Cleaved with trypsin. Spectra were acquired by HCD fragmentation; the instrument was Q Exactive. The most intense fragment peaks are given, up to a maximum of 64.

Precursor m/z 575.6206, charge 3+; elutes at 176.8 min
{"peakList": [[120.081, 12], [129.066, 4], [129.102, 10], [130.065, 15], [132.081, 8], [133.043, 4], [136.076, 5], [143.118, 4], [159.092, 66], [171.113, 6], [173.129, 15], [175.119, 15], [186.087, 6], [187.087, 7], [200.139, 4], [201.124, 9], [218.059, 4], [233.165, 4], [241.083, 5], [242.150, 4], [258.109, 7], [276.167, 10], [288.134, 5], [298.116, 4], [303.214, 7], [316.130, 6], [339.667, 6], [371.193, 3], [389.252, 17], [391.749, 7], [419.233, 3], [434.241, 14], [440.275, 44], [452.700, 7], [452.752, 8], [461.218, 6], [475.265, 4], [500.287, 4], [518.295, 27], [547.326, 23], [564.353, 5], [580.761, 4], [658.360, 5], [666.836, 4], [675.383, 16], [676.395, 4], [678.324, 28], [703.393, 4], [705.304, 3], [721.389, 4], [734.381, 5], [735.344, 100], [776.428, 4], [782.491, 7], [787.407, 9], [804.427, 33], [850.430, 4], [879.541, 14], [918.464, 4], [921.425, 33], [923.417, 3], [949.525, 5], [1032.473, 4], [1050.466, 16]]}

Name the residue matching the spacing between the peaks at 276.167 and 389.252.
Gap of 113.085 observed, consistent with residue mass 113.084 for leucine or isoleucine (L/I).

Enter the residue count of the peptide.
14 amino acid residues.

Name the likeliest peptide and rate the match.
KASFLQEWGC(cam)ELTR
Chance of being right: 99%
Could also be: nothing close

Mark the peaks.
y1: 175.119
y2: 276.167
y3: 389.252
y4: 518.295
y5: 678.324
y5(2+): 339.667
y6: 735.344
y7: 921.425
y7(2+): 461.218
y8: 1050.466
b2: 200.139
b4: 434.241
b5: 547.326
b6: 675.383
b7: 804.427
y4-H2O: 500.287
y7-NH3(2+): 452.700
y9-H2O(2+): 580.761
b6-NH3: 658.360
b7-NH3: 787.407
a7: 776.428
int(GC(cam)): 218.059
int(LQ): 242.150
int(QE): 258.109
int(EW-CO): 288.134
int(EW): 316.130
int(LQE): 371.193
int(ASFL): 419.233
Imm-F: 120.081
Imm-C(cam): 133.043
Imm-W: 159.092

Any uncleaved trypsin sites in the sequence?
1 missed: after K1.

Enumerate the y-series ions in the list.
y1, y2, y3, y4, y5, y6, y7 and y8.

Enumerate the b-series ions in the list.
b2, b4, b5, b6 and b7.